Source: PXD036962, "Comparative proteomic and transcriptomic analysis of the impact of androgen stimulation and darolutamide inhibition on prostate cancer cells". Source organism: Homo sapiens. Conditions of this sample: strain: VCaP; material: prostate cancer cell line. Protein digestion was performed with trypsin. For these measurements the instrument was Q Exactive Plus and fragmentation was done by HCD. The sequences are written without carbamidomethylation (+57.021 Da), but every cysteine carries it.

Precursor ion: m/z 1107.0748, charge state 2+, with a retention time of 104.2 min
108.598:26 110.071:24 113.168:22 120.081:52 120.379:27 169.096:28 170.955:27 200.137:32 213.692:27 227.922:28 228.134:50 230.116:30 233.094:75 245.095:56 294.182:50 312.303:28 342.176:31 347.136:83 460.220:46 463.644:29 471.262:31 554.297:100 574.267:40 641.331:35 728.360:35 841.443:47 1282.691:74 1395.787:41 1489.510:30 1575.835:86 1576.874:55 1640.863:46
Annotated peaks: imm. F 120.081, internal NL-CO 200.137, internal NL 228.134, b2 233.094, internal PM[Oxidation] 245.095, y2 294.182, internal NLN 342.176, b3 347.136, b4 460.220, internal PM[Oxidation]IL 471.262, y4 554.297, b5 574.267, y5 641.331, y6 728.360, y7 841.443, y11 1282.691, y12 1395.787
Peptide matches:
* TMNLNPM[Oxidation]ILTNILSSPYFK (prob. 0.99)
Error: +3.5 ppm
Share of listed intensity explained: 63%
Bonds covered: 11 of 18
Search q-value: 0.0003
Stretches of unproven order: T1-M2, P6-M7, L9-I12, P16-Y17, F18-K19